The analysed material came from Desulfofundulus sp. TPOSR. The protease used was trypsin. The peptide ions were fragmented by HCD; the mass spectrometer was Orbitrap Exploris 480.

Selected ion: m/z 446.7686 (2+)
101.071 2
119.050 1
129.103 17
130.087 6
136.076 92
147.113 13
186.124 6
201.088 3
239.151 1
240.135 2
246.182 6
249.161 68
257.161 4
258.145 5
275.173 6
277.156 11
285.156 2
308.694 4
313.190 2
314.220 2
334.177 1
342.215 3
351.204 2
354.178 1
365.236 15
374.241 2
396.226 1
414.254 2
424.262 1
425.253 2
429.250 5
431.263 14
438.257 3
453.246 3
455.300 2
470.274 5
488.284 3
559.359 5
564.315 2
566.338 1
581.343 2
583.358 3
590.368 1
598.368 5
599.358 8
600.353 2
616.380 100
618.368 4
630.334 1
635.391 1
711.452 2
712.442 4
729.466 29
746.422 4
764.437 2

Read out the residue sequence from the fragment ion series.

Precursor at m/z 446.7686 and 2+, hence neutral mass 891.523 Da.

y series, reading in from the C-terminus, initial value water plus a proton (19.018):
y1 147.113: +128.095 = K
y2 275.173: +128.060 = Q
y3 374.241: +99.068 = V
y4 431.263: +57.022 = G
y5 559.359: +128.096 = K
y6 616.380: +57.021 = G
y7 729.466: +113.086 = L/I
Last y -> MH+ (whole peptide): 163.06 = Y

Stepping through the b ions from the N-terminus, beginning from a proton (1.007):
b2 277.156: +276.149 = a gap that could be L/I + Y
b3 334.177: +57.021 = G
b(n) 618.368: +284.191 = a gap that could be K + R
b(n) 746.422: +128.054 = Q
Taking water and the last b ion from MH+ leaves 128.10 = K

The matched peptide is YLGKGVQK, calculated mass 891.518 Da. The steps do not tell L from I, so the letters chosen there are not shown by the ladders.

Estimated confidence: 99%
What each peak is: 616.380 -> y(6); 136.076 -> imm(Y); 249.161 -> a(2); 729.466 -> y(7); 129.103 -> y(1)-H2O; 365.236 -> y(7)^2; 431.263 -> y(4); 147.113 -> y(1); 277.156 -> b(2); 599.358 -> y(6)-NH3; 130.087 -> y(1)-NH3; 275.173 -> y(2); 186.124 -> GK internal; 258.145 -> y(2)-NH3; 559.359 -> y(5); 618.368 -> b(6); 308.694 -> y(6)^2; 712.442 -> y(7)-NH3; 257.161 -> y(2)-H2O; 746.422 -> b(7); 438.257 -> precursor-NH3^2; 342.215 -> GKGV internal; 600.353 -> b(6)-H2O; 285.156 -> GVQ internal; 374.241 -> y(3); 101.071 -> imm(Q); 334.177 -> b(3); 590.368 -> a(6)